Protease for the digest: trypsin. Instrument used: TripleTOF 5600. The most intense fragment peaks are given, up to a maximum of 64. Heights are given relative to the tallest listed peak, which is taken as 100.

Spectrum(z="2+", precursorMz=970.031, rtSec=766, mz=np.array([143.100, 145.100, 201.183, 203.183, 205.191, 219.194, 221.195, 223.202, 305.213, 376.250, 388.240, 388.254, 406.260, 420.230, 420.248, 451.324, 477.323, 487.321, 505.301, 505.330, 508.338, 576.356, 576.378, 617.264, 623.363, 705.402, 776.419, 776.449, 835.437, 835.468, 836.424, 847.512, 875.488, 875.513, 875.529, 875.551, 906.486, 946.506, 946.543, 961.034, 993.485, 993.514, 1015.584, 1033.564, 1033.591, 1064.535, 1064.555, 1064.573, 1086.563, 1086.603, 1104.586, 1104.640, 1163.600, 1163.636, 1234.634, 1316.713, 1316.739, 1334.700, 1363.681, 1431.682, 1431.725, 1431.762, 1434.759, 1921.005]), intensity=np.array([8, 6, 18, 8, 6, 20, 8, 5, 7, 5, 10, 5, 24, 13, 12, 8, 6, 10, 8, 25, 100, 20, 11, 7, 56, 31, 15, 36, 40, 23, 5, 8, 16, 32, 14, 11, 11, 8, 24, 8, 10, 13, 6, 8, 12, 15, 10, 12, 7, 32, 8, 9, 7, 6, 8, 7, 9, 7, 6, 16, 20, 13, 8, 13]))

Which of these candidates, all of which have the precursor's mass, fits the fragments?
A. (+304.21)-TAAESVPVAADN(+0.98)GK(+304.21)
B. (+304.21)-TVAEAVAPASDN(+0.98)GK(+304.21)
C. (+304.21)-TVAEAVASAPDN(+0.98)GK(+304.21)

Candidate C. Tally of matched b and y ions: 6 for A, 18 for B and 22 for C.

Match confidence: 99%
Peak annotations: y2 at 508.338, y3 at 623.363, y5 at 835.437, b5 at 776.449, b6 at 875.513, b9-H2O at 1086.603, b4 at 705.402, b2 at 505.330, b7 at 946.543, b1 at 406.260, b3 at 576.356, b12 at 1431.725, y7 at 993.514, b8 at 1033.591, y6 at 906.486, y8 at 1064.555, b2-H2O at 487.321, b9 at 1104.640, precursor-H2O^2+ at 961.034, y12 at 1434.759, y1 at 451.324, y10 at 1234.634, b11 at 1316.713, whole tag at 305.213, b8-H2O at 1015.584, y9 at 1163.636, y11 at 1363.681